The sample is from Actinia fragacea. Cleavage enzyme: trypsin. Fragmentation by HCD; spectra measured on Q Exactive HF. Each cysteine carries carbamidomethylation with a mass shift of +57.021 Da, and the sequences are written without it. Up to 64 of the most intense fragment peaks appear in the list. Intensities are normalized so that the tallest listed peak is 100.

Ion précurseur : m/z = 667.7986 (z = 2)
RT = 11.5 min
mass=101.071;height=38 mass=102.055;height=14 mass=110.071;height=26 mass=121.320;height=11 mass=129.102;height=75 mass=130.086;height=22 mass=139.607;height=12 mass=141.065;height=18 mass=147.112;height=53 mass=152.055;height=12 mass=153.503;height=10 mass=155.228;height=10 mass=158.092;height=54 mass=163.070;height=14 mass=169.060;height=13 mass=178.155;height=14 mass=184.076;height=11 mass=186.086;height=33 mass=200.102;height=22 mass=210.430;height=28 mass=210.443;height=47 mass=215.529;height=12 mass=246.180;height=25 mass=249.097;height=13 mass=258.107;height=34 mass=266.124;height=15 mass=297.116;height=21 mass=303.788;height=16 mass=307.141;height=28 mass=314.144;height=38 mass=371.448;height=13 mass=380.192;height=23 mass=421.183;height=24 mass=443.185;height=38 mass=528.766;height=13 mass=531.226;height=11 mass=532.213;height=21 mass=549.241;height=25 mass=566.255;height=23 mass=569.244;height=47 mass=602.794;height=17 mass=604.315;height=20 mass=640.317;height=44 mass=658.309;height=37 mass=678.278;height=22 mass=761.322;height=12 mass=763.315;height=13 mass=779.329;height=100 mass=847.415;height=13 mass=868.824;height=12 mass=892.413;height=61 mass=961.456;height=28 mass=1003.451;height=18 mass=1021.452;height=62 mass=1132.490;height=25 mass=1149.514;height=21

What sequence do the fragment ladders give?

A neutral mass of 1333.583 Da follows from the precursor at m/z 667.7986 with charge 2+.

The y ions, taken from the C-terminus, build up from water plus a proton (19.018):
y1 147.112: +128.094 = K
y2 307.141: +160.029 = C(+57.02)
y3 421.183: +114.042 = N
y4 549.241: +128.058 = Q
y5 678.278: +129.037 = E
y6 779.329: +101.051 = T
y7 892.413: +113.084 = L/I
y8 1021.452: +129.039 = E
y9 1149.514: +128.062 = Q
Difference between MH+ and the last y ion: 185.08 = possibly A + N, or G + Q (order not shown)

b series, read from the N-terminus, starting from a proton (1.007):
b2 186.086: +185.079 = possibly A + N, or G + Q (order not shown)
b3 314.144: +128.058 = Q
b4 443.185: +129.041 = E

The steps fix [185.079]QELTEQNCK, where a mass stands for residues that they leave open. L stands for leucine or isoleucine, which have the same mass.

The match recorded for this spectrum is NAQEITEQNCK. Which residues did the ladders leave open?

185.079: NA, 185.080 by calculation
The peptide's calculated mass is 1333.593 Da.

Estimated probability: 99%
Ions assigned: y6 at 779.329, y1-18 at 129.102, y8 at 1021.452, y7 at 892.413, a2 at 158.092, y1 at 147.112, b4 at 443.185, Q immonium at 101.071, b3 at 314.144, internal-QE at 258.107, b2 at 186.086, y2 at 307.141, y9-17 at 1132.490, y4 at 549.241, y3 at 421.183, y9-18^2 at 566.255, y1-17 at 130.086, internal-AQ at 200.102, y5 at 678.278, b3-17 at 297.116, y9 at 1149.514, y4-17 at 532.213, y8-18 at 1003.451, E immonium at 102.055, b2-17 at 169.060, y6-18 at 761.322, y4-18 at 531.226